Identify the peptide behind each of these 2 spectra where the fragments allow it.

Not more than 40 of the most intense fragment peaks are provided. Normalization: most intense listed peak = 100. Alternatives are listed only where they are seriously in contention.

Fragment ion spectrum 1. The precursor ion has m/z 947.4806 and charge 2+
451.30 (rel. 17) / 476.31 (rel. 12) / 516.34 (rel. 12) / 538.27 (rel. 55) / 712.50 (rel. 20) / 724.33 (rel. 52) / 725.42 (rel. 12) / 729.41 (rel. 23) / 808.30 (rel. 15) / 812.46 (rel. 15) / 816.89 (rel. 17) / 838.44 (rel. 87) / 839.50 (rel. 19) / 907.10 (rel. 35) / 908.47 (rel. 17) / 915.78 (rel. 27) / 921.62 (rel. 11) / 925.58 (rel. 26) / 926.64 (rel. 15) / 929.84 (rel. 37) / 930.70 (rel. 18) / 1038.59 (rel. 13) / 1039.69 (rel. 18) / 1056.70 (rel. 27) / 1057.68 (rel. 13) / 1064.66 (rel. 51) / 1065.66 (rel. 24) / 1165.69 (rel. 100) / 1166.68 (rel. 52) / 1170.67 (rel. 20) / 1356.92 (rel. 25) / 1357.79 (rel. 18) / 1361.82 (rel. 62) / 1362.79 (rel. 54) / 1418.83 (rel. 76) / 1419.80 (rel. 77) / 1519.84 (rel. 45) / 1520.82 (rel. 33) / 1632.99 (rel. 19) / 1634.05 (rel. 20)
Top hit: (+57.02)-GM(+15.99)LTGPVTILNWSFER - medium, 65%; or other - very low, 35%
Observed mass: 1892.947 Da
Ion assignments:
451.30: y3
538.27: y4
724.33: y5
838.44: y6
1064.66: y8
1165.69: y9
1361.82: y11
1418.83: y12
1519.84: y13
1632.99: y14
816.89: y14^2+
476.31: b4
729.41: b7
1056.70: b10
1170.67: b11
1356.92: b12
516.34: b5-NH3
812.46: b8-H2O
925.58: b9-H2O
1038.59: b10-H2O
725.42: y5 isotope
839.50: y6 isotope
926.64: b9-H2O isotope
1057.68: b10 isotope
1065.66: y8 isotope
1166.68: y9 isotope
1357.79: b12 isotope
1362.79: y11 isotope
1419.80: y12 isotope
1520.82: y13 isotope
1634.05: y14 isotope

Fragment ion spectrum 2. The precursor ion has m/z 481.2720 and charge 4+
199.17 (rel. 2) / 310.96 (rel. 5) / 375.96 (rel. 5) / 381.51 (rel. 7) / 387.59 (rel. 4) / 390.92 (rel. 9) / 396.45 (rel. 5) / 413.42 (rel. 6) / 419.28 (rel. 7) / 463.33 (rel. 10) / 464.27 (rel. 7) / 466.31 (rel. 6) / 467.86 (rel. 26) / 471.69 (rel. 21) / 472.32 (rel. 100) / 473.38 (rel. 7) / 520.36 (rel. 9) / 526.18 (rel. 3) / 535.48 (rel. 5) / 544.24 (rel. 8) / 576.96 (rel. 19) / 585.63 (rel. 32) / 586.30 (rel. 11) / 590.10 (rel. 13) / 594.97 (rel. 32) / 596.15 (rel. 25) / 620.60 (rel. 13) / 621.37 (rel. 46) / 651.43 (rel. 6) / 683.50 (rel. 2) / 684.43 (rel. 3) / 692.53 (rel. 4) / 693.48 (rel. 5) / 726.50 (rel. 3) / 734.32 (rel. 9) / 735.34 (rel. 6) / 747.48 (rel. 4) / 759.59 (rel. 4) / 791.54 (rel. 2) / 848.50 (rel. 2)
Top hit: K(+8.01)ISK(+8.01)EELDQTLTDLHK(+8.01) - high, 99%
Modified residues: a heavy SILAC label on K1, a heavy SILAC label on K4 and a heavy SILAC label on K16; Elemental formula: C64[13C]18H140N16[15N]6O29; Protein's organism: Staphylococcus aureus; Observed mass: 1921.059 Da
Ion assignments:
520.36: y4
621.37: y5
734.32: y6
544.24: b9^2+
594.97: b10^2+
651.43: b11^2+
759.59: b13^2+
471.69: b8-H2O^2+ or b8-NH3^2+
586.30: b10-NH3^2+ or b10-H2O^2+
590.10: b15^3+ or y15-H2O^3+

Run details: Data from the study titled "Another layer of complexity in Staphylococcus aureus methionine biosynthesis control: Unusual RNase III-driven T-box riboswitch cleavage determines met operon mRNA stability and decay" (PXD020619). The biological material was derived from Staphylococcus aureus subsp. aureus str. Newman. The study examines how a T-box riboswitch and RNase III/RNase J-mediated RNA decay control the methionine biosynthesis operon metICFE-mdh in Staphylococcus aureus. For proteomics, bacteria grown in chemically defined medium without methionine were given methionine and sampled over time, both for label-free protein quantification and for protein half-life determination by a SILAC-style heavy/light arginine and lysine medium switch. Sample conditions: strain: Newman; material: cells; medium: chemically defined medium without methionine; treatment: methionine addition after methionine deprivation; dose: 10 mM methionine. The protease here was trypsin. The fragment scans are low resolution (about ±0.5 m/z).